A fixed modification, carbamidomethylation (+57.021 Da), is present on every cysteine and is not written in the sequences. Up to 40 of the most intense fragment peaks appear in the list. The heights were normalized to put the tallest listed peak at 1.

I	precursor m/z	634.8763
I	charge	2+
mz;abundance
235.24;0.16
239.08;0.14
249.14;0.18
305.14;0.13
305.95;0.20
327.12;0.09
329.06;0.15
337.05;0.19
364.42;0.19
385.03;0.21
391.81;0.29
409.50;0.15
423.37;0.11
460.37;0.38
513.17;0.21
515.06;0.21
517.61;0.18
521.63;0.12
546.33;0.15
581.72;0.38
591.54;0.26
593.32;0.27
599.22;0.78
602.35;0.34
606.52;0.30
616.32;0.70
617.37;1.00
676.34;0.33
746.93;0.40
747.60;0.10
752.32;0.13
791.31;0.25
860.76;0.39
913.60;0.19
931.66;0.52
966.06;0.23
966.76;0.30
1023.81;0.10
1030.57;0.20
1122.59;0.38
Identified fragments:
239.08: b(2)+
409.50: b(4)+
460.37: y(4)+
593.32: b(6)+
676.34: y(6)+
747.60: y(7)+
791.31: b(8)-H2O+
860.76: y(8)+
931.66: y(9)+
1030.57: y(10)+
1122.59: b(11)+
Best hit: (+26)-VLVALASEELAK - 80%

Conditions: The sample was obtained from Homo sapiens. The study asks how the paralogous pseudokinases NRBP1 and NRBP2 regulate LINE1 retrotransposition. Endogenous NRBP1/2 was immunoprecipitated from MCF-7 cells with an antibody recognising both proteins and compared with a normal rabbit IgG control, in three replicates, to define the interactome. For digestion, trypsin was used. Fragment masses are of low resolution, good to about 0.5 m/z.